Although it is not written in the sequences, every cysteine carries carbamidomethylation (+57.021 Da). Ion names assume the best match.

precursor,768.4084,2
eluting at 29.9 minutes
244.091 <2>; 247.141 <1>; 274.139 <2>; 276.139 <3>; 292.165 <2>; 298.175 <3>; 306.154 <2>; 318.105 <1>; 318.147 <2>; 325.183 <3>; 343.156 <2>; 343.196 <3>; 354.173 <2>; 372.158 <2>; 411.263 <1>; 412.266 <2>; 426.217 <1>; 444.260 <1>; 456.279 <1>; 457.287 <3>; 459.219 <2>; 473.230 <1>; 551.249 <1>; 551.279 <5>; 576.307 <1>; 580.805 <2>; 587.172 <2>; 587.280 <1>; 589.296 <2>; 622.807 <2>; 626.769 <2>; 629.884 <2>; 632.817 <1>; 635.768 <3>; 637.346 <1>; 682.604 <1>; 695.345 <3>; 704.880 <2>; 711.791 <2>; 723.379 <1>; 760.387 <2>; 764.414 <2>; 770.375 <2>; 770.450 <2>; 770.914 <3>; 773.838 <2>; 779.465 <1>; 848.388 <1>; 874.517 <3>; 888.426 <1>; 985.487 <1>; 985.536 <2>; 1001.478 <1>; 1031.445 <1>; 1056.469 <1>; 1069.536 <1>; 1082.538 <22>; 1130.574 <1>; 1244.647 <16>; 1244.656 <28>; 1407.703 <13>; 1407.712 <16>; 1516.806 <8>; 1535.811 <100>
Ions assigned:
551.279	y5
874.517	y8 +PLL
1244.656	y12
1407.712	y13 +Y
292.165	b2 +KY
985.536	b9
695.345	b13²⁺
1130.574	y11-NH3
1069.536	b10-NH3
1535.811	prec
Match: KYPGSEPLLTTAMK - uncertain
Neutral mass: 1534.802 Da

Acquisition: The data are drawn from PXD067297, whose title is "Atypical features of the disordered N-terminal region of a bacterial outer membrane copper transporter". Source organism: Caulobacter vibrioides NA1000. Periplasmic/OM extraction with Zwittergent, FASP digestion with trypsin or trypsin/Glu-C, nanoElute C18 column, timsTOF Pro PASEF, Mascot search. The sample was digested using trypsin. Instrument: timsTOF Pro.